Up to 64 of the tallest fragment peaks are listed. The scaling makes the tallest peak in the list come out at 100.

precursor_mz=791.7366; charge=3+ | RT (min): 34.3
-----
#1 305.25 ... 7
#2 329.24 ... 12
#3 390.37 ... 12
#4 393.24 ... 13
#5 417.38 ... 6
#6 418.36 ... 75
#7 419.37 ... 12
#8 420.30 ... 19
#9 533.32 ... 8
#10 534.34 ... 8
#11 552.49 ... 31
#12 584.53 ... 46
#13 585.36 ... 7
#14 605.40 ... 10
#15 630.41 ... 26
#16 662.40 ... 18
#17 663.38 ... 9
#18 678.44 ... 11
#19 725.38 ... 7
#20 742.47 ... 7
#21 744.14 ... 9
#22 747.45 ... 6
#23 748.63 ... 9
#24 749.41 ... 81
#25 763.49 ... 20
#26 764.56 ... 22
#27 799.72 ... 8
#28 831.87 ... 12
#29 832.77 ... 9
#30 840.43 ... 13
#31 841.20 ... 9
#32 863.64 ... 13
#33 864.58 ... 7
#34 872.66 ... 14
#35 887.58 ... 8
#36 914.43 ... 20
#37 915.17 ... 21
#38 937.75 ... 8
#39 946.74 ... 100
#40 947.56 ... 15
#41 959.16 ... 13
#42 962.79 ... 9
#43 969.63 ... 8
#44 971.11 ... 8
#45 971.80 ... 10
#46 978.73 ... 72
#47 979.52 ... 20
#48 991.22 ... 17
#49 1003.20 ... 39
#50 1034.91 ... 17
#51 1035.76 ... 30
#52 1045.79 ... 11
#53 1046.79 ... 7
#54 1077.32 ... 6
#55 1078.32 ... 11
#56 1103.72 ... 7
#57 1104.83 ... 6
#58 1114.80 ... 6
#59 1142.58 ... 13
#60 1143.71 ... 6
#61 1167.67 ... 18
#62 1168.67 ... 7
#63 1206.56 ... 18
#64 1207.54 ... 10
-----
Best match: [+304.2054]-LPDQEM[+15.9949]GDGK[+304.2054]GLDM[+15.9949]AR (prob. 90%)
Chemical formula: C84[13C]14H165N27[15N]2O34S2
Error: -1.9 ppm
Matched intensity: 35%
Bonds covered: 6 of 15
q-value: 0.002
Source protein: Brefeldin A-inhibited guanine nucleotide-exchange protein 2 (Arfgef2, Q7TSU1)
Protein positions: 603-618
Observed mass: 2372.188 Da
Stretches of unproven order: P2-D3, Q4-E5, M6-D8, G9-K10, G11-D13, M14-R16
Assignments:
-----
#1 305.25 ... 7 [n/a]
#2 329.24 ... 12 [n/a]
#3 390.37 ... 12 [a1]
#4 393.24 ... 13 [y3]
#5 417.38 ... 6 [n/a]
#6 418.36 ... 75 [b1]
#7 419.37 ... 12 [b1 13C]
#8 420.30 ... 19 [n/a]
#9 533.32 ... 8 [n/a]
#10 534.34 ... 8 [n/a]
#11 552.49 ... 31 [n/a]
#12 584.53 ... 46 [y8^2+]
#13 585.36 ... 7 [n/a]
#14 605.40 ... 10 [n/a]
#15 630.41 ... 26 [b3]
#16 662.40 ... 18 [n/a]
#17 663.38 ... 9 [n/a]
#18 678.44 ... 11 [y6]
#19 725.38 ... 7 [n/a]
#20 742.47 ... 7 [n/a]
#21 744.14 ... 9 [y11^2+]
#22 747.45 ... 6 [n/a]
#23 748.63 ... 9 [n/a]
#24 749.41 ... 81 [n/a]
#25 763.49 ... 20 [n/a]
#26 764.56 ... 22 [n/a]
#27 799.72 ... 8 [n/a]
#28 831.87 ... 12 [n/a]
#29 832.77 ... 9 [n/a]
#30 840.43 ... 13 [n/a]
#31 841.20 ... 9 [n/a]
#32 863.64 ... 13 [y13-H2O^2+]
#33 864.58 ... 7 [n/a]
#34 872.66 ... 14 [y13^2+]
#35 887.58 ... 8 [b5]
#36 914.43 ... 20 [n/a]
#37 915.17 ... 21 [n/a]
#38 937.75 ... 8 [n/a]
#39 946.74 ... 100 [n/a]
#40 947.56 ... 15 [n/a]
#41 959.16 ... 13 [n/a]
#42 962.79 ... 9 [n/a]
#43 969.63 ... 8 [y15-H2O^2+]
#44 971.11 ... 8 [n/a]
#45 971.80 ... 10 [n/a]
#46 978.73 ... 72 [y15^2+]
#47 979.52 ... 20 [n/a]
#48 991.22 ... 17 [b13^2+]
#49 1003.20 ... 39 [n/a]
#50 1034.91 ... 17 [n/a]
#51 1035.76 ... 30 [n/a]
#52 1045.79 ... 11 [n/a]
#53 1046.79 ... 7 [n/a]
#54 1077.32 ... 6 [n/a]
#55 1078.32 ... 11 [n/a]
#56 1103.72 ... 7 [n/a]
#57 1104.83 ... 6 [n/a]
#58 1114.80 ... 6 [n/a]
#59 1142.58 ... 13 [n/a]
#60 1143.71 ... 6 [n/a]
#61 1167.67 ... 18 [y8]
#62 1168.67 ... 7 [y8 13C]
#63 1206.56 ... 18 [b8]
#64 1207.54 ... 10 [b8 13C]
-----

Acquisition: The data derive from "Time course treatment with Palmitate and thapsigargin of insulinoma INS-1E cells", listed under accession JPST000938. The analysed material came from Rattus rattus. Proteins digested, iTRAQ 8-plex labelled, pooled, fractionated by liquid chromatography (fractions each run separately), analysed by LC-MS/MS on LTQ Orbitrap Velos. Sample details: material: INS-1E insulinoma cells; strain: INS-1E. Proteins were cut into peptides with trypsin. Acquisition details: instrument LTQ Orbitrap Velos, fragmentation CID. MS2 resolution: low (0.5 m/z tolerance).